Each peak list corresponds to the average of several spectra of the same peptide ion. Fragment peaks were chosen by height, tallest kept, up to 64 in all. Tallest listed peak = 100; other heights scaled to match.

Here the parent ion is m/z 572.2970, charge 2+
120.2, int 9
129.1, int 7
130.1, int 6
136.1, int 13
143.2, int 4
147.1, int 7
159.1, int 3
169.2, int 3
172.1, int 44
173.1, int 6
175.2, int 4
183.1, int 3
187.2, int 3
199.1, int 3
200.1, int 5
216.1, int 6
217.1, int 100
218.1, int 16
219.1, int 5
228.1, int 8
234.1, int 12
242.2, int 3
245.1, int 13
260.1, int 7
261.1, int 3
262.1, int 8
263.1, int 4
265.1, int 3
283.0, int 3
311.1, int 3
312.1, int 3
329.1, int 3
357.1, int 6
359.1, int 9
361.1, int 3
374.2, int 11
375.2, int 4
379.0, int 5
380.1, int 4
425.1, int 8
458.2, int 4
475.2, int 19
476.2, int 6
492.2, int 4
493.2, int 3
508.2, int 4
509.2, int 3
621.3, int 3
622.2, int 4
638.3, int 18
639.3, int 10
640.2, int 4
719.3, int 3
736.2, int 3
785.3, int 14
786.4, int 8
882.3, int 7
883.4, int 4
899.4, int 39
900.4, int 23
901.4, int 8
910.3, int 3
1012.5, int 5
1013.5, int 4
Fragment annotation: 217.1 a2; 899.4 y7; 900.4 y7 isotope; 475.2 y4; 638.3 y5; 785.3 y6; 245.1 b2; 136.1 imm(Y); 374.2 y3; 639.3 y5 isotope; 359.1 b3; 120.2 imm(F); 786.4 y6 isotope; 228.1 b2-NH3; 882.3 y7-NH3; 129.1 y1-H2O; 260.1 y2; 147.1 y1; 476.2 y4 isotope; 357.1 y3-NH3; 1012.5 y8; 458.2 y4-NH3; 883.4 y7-NH3 isotope; 375.2 y3 isotope; 242.2 y2-H2O; 621.3 y5-NH3
Best hit: MINFYTNLK (prob. 0.99)
Mods: none; Matched intensity: 62%; Bond coverage: 8 of 8; Organism: Zea mays

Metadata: The biological material was derived from Zea mays. Tandem mass spectra were obtained by HCD. Fragment tolerance: 0.5 m/z.